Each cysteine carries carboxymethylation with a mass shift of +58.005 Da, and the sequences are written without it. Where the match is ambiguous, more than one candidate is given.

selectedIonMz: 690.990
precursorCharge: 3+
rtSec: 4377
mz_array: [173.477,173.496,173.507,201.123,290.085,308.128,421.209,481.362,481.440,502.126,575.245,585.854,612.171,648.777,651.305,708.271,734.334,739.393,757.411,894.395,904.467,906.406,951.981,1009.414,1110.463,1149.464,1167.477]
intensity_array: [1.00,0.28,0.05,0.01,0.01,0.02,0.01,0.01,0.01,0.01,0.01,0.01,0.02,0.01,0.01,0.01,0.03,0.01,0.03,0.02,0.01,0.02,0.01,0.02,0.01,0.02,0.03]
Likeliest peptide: KEDLISAFGTDDQTEICK (strong)
Modified residues: only the fixed ones | Explained intensity: 13% | Bonds covered: 8 of 17 | Order not fixed by the main ion series: K1-A7, D12-Q13, T14-E15, C17-K18
Peaks accounted for:
- 308.128: y_2+
- 421.209: y_3+
- 575.245: y_10-H2O++
- 648.777: y_11-H2O++
- 651.305: y_5+
- 739.393: b_7-H2O+
- 757.411: b_7+
- 894.395: y_7+
- 904.467: b_8+
- 1009.414: y_8+
- 1110.463: y_9+
- 1149.464: y_10-H2O+
- 1167.477: y_10+

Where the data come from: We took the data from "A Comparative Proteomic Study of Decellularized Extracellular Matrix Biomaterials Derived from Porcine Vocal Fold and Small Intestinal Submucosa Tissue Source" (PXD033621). The specimen is from Sus scrofa. The sample: material: vocal fold; treatment: decellularized. The digesting enzyme was trypsin. Acquired on Orbitrap Fusion.